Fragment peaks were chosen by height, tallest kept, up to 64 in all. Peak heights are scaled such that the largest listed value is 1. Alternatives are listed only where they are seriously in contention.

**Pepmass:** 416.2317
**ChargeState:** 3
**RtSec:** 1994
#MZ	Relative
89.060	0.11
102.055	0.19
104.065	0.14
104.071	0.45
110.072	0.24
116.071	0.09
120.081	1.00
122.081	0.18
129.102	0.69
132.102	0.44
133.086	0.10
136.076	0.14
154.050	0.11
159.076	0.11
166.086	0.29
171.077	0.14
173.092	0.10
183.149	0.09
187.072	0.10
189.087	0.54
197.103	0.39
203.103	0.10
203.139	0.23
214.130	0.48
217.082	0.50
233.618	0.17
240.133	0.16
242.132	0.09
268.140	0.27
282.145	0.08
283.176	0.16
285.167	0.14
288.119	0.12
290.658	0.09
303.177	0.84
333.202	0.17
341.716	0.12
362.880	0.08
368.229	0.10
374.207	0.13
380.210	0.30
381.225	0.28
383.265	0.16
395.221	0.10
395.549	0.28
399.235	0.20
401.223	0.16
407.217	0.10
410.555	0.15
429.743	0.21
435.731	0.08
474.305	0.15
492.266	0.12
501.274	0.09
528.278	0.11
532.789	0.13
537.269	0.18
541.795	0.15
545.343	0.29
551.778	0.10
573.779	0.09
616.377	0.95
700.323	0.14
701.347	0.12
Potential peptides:
* KEKNPIKENF (probable, 90%)
Mods: none; Monoisotopic mass: 1245.6717 Da; Precursor mass error: +1.2 ppm; Backbone bonds with an ion: 3 of 9; Residues the ladder does not order: K1-N4, P5-I6, K7-N9
Identified fragments: 166.086 -> y1 | 537.269 -> y4 | 374.207 -> y6 2+ | 240.133 -> b2-H2O | 368.229 -> b3-H2O | 242.132 -> b4-NH3 2+ | 290.658 -> b5-NH3 2+ | 532.789 -> b9-NH3 2+ | 410.555 -> p-NH3 3+ | 102.055 -> immonium E | 120.081 -> immonium F

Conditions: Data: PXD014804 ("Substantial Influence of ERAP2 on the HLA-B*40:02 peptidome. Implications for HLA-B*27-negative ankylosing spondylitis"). The sample was prepared from Homo sapiens. The sample: strain: HMy2.C1R transfected with HLA-B*40:02; material: B lymphoblastoid cells; extract: HLA class I-bound peptides (W6/32 immunoaffinity, acid elution). The experiment did not involve protease digestion of the sample. Spectra from Q Exactive, fragmentation method HCD.